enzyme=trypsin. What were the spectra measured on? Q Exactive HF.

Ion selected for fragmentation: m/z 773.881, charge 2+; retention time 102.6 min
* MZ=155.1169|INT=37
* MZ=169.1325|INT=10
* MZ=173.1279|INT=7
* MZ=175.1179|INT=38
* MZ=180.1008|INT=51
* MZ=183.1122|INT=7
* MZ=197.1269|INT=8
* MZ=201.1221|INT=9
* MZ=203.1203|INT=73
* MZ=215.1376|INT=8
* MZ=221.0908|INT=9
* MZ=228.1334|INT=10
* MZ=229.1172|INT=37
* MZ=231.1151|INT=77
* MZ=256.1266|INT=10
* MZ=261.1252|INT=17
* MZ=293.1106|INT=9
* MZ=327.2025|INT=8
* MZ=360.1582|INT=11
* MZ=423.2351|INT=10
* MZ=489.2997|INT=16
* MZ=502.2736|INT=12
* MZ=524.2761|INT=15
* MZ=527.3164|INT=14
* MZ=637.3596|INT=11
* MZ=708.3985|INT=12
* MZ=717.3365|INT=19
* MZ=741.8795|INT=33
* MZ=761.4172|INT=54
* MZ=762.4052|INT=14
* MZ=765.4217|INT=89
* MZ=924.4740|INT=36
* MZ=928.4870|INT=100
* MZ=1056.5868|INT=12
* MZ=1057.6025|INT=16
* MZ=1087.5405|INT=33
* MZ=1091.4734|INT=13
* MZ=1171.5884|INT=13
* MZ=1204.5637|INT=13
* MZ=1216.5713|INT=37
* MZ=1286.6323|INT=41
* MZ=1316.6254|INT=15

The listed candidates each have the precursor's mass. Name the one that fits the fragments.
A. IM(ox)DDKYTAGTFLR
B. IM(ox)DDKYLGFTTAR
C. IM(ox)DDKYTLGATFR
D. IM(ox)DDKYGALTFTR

It's D: IM(ox)DDKYGALTFTR.

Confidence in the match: 99%
Fragment matches: [(175.1179, "y1 +R"), (423.2351, "y3 +FT"), (524.2761, "y4 +T"), (637.3596, "y5 +L"), (708.3985, "y6 +A"), (765.4217, "y7 +G"), (928.4870, "y8 +Y"), (1056.5868, "y9 +K"), (1171.5884, "y10 +D"), (1286.6323, "y11 +D"), (717.3365, "y12++ +M(ox)"), (261.1252, "b2 +IM(ox)"), (197.1269, "b2-CH4SO"), (741.8795, "p-CH4SO++")]